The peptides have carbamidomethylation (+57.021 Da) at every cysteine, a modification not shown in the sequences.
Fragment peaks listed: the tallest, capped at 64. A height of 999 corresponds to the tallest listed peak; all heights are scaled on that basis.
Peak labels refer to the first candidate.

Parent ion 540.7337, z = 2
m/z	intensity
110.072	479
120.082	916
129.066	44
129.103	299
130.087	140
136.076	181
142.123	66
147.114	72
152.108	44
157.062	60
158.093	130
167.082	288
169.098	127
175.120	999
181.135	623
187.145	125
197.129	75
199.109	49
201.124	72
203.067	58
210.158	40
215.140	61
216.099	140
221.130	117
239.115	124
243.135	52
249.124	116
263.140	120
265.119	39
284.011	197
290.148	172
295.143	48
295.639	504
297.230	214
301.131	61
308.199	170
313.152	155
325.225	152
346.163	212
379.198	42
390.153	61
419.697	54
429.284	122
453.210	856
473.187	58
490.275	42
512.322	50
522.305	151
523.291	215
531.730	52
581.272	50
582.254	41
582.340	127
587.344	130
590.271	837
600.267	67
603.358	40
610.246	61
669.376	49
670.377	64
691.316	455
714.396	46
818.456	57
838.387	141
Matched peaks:
110.072 → immonium H
120.082 → immonium F
136.076 → immonium Y
158.093 → y1-NH3
175.120 → y1
221.130 → int(FT-CO)
239.115 → int(TH)
249.124 → int(FT)
290.148 → y2
295.639 → y4++
301.131 → int(HY)
346.163 → y5++
390.153 → b3
419.697 → y6++
453.210 → y3
473.187 → b4-H2O
531.730 → parent-H2O++
590.271 → y4
610.246 → b5-H2O
691.316 → y5
838.387 → y6
ID: [Gln->pyro-Glu]-QMFTHYDR
How sure: 0.99
Modifications: cyclisation to pyroglutamate on the N-terminus
Elemental formula: C48H65N13O14S
Monoisotopic mass: 1079.4495 Da
Error: +3.1 ppm
Share of listed intensity explained: 58%
Bond coverage: 6 of 7
Protein's organism: Homo sapiens
Order not shown by the fragments: Q1-M2

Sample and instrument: The biological source of the sample is Homo sapiens. Frag. method: HCD.